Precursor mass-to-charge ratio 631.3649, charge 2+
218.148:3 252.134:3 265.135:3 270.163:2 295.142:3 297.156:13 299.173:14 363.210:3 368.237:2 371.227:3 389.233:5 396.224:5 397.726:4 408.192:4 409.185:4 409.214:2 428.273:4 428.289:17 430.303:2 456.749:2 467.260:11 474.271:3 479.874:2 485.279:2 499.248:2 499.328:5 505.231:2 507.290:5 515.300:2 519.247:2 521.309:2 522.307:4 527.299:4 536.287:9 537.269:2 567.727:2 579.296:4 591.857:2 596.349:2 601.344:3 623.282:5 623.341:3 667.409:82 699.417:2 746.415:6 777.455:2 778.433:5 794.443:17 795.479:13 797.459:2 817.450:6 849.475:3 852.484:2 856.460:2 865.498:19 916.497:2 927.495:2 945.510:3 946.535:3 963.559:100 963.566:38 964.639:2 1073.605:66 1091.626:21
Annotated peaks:
  218.148 y2
  428.289 y4
  499.328 y5
  667.409 y7
  795.479 y8
  963.559 y10
  1091.626 y11
  299.173 b3
  396.224 b4
  467.260 b5
  778.433 y8-17
  849.475 y9-17
  946.535 y10-17
  297.156 QPA internal
  521.309 PAAPLA internal
  536.287 PAQPAA internal
Candidate: AVQPAQPAAPLAK (99%)
Formula: C57H96N16O16 | Protein: Stalk-specific protein X (stpX, A0A0H3C927) | Residues: 167-179 | Taxon: Caulobacter vibrioides | Precursor neutral mass: 1260.715 Da

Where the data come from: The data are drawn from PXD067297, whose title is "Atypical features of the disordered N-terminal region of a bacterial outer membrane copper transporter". The sample was obtained from Caulobacter vibrioides NA1000. Recorded for this sample: strain: NA1000; medium: PYE. The peptides come from proteins digested with trypsin. Instrument = timsTOF Pro.